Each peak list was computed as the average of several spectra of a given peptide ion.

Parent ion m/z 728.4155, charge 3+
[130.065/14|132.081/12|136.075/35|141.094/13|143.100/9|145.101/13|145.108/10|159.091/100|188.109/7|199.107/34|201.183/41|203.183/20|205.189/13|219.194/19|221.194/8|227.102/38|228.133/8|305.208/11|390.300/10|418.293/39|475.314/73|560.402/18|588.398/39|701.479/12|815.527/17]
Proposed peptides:
1. [iTRAQ8plex]-IGIINVPEWYDAGK[iTRAQ8plex] - 0.90
Mods: an iTRAQ 8-plex tag on the N-terminus and an iTRAQ 8-plex tag on K14
Elemental formula: C88[13C]14H159N23[15N]2O27
Calculated monoisotopic mass: 2182.2248 Da
Bond coverage: 5 of 13
From protein: Chlorophyll a-b binding protein 4, chloroplastic (LHCA4, P27521)
Protein positions: 119-132
Organism: Arabidopsis thaliana
Order not fixed by the main ion series: V6-K14
Explained peaks: immonium W (159.091), b2 (475.314), b3 (588.398), b1 (418.293), internal PE (227.102), immonium Y (136.075), internal PE-CO (199.107), a3 (560.402), b5 (815.527), b4 (701.479), whole tag (305.208), a1 (390.300), internal IN (228.133)

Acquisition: The sample was obtained from Arabidopsis thaliana. The method of fragmentation was HCD.